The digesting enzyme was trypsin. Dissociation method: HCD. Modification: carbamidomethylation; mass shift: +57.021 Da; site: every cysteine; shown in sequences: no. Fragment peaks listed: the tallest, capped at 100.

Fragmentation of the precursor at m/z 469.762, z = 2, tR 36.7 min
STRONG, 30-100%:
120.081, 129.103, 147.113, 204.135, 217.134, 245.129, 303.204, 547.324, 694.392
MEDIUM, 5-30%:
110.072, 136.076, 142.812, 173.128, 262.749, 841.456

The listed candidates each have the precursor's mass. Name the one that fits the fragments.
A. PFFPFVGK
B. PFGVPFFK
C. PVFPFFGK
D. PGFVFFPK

Choice A (PFFPFVGK). Number of matched b and y ions: 7 for A, 4 for B, 3 for C and 2 for D.

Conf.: 0.99
Matched peaks: 147.11 is y1 +K, 204.14 is y2 +G, 303.20 is y3 +V, 547.32 is y5 +PF, 694.39 is y6 +F, 841.46 is y7 +F, 245.13 is b2 +PF, 129.10 is y1-H2O, 217.13 is a2, 120.08 is F immonium